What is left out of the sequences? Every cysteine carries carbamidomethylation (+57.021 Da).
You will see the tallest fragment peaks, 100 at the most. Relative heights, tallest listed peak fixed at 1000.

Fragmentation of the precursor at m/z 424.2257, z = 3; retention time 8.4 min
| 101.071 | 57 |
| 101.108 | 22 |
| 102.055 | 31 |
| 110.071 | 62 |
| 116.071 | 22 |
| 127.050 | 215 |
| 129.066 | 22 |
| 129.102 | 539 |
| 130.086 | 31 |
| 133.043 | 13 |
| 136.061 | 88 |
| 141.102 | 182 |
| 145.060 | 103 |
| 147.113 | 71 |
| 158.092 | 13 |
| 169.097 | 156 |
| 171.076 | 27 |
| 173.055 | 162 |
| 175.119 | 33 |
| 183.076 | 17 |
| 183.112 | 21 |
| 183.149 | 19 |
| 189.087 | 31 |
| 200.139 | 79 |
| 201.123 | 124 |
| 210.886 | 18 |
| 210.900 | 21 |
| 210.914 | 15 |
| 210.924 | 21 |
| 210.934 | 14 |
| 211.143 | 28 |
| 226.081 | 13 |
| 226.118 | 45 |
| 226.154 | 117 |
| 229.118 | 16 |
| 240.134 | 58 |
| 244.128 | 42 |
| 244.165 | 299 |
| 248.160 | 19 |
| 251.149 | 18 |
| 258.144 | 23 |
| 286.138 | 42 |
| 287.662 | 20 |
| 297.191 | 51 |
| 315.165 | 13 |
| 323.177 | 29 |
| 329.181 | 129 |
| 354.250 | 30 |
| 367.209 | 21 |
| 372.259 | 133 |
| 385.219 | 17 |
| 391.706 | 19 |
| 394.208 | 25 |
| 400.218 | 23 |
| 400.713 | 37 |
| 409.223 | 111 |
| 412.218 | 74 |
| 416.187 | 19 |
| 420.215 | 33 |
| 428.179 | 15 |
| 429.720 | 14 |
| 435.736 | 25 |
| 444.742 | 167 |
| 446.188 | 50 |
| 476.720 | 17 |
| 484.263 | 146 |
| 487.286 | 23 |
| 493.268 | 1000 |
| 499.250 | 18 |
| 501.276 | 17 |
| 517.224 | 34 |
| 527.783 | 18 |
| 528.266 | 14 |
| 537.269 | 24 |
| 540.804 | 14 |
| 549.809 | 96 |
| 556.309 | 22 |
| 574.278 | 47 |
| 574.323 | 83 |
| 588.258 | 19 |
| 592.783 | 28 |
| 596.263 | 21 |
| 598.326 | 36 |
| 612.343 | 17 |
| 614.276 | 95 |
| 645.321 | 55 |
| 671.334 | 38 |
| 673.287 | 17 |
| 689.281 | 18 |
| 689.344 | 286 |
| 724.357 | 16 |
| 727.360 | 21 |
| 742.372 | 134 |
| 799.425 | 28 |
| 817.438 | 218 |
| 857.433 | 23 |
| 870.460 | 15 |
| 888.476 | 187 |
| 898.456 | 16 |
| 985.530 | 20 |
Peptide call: GDLPAKDSDKPK 0.99
Elemental formula: C54H91N15O20 | Calculated mass: 1269.6565 Da | Mass error: -1.0 ppm | Explained intensity: 76% | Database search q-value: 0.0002 | Protein: High mobility group protein B1-like isoform X1 (LOC116287348, A0A6P8HBL0)
Fragment matches: imm. K 101.108, y1-H2O 129.102, y1-NH3 130.086, internal PA-CO 141.102, a2 145.060, y1 147.113, internal PA 169.097, b2 173.055, internal LP-CO 183.149, internal AK 200.139, internal DL-CO 201.123, internal LP 211.143, y2-H2O 226.154, internal DL 229.118, internal KD 244.128, y2 244.165, a3 258.144, b3 286.138, y5++ 287.662, internal PAK 297.191, internal AKD 315.165, y9+++ 329.181, y3-H2O 354.250, y3 372.259, y7-H2O++ 400.218, y7-NH3++ 400.713, y7++ 409.223, internal PAKD 412.218, y8-H2O++ 435.736, y8++ 444.742, internal KDSD 446.188, y9-H2O++ 484.263, y4 487.286, y9++ 493.268, internal PAKDS 499.250, y10-H2O++ 540.804, y10++ 549.809, y5-H2O 556.309, y5 574.323, internal PAKDSD 614.276, y6-H2O 671.334, y6 689.344, y7-H2O 799.425, y7 817.438, y8-H2O 870.460, y8 888.476, y9 985.530

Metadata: Sample source (organism): Actinia fragacea. Recorded for this sample: material: nematocysts; extract: SDT buffer protein extract, trypsin digest. Digestion enzyme: trypsin. Mass spectrometer: Q Exactive HF.